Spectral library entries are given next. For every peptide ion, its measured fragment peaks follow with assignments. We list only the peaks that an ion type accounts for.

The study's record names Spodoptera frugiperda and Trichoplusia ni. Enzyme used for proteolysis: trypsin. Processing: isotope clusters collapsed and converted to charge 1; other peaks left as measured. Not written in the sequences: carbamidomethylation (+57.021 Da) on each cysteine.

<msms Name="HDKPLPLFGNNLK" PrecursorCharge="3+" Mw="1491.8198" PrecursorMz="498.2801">
<mz>120.081 129.102 147.113 253.092 344.691 381.192 451.758 545.304 563.332 591.324 692.373 805.458 902.498</mz>
<rel_int>32 98 11 29 14 11 10 11 71 23 100 39 25</rel_int>
<assignment>"immonium F" "y1-H2O" "y1" "b2" "b6^2+" "b3" "y8^2+" "y5" "a5" "b5" "y6" "y7" "y8"</assignment>
</msms>
Conf.: confident, 99%

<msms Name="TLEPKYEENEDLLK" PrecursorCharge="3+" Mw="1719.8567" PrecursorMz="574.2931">
<mz>129.102 130.086 136.076 147.113 187.144 215.139 226.155 242.187 260.197 344.184 373.280 488.308 617.354 640.821 732.397 744.870 860.438 989.477 1152.541 1377.682</mz>
<rel_int>66 5 3 12 100 24 12 4 10 4 3 5 3 12 3 27 5 22 46 52</rel_int>
<assignment>"y1-H2O" "y1-NH3" "immonium Y" "y1" "y3^2+" "b2" "PK internal" "y2-H2O" "y2" "b3" "y3" "y4" "y5" "y10^2+" "b6" "y12-H2O^2+" "y7" "y8" "y9" "y11"</assignment>
</msms>
Conf.: confident, 99%

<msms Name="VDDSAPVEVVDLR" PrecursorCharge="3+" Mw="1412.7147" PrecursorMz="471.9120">
<mz>175.119 288.203 326.171 389.131 403.229 488.204 502.299 601.370 730.414</mz>
<rel_int>39 100 18 14 25 20 54 43 78</rel_int>
<assignment>"y1" "y2" "PVE internal" "DDSA internal" "y3" "b5" "y4" "y5" "y6"</assignment>
</msms>
Conf.: confident, 99%